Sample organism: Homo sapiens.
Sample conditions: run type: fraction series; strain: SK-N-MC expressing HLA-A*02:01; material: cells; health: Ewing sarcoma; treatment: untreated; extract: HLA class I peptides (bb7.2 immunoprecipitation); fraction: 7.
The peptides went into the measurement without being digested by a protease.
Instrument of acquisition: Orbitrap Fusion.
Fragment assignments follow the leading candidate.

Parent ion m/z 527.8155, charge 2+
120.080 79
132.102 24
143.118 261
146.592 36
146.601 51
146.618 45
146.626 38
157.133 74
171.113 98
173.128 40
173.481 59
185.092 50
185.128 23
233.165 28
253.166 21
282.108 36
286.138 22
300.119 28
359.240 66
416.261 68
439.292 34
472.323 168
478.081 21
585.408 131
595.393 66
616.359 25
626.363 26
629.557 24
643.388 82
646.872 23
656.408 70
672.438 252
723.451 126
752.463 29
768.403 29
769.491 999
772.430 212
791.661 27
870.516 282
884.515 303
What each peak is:
| m/z | ion |
|---|---|
| 132.102 | y1 +L |
| 359.240 | y3 +AR |
| 472.323 | y4 +L |
| 585.408 | y5 +I |
| 672.438 | y6 +S |
| 769.491 | y7 +P |
| 884.515 | y8 +D |
| 171.113 | b2 +AV |
| 286.138 | b3 +D |
| 752.463 | y7-NH3 |
| 143.118 | a2 |
| 157.133 | int. LA-CO |
| 185.092 | int. PS |
| 185.128 | int. LA |
| 282.108 | int. DPS-H2O |
| 300.119 | int. DPS |
Candidate: AVDPSILARL [high]
Modified residues: none
Molecular formula: C47H83N13O14
Calculated monoisotopic mass: 1053.6182 Da
Precursor error: -1.7 ppm
Matched intensity: 63%
Bonds covered: 7 of 9
From protein: Nipped-B-like protein (NIPBL, Q6KC79)
Position in protein: 1801-1810
Taxon: Homo sapiens
Order not shown by the fragments: A1-V2, A8-R9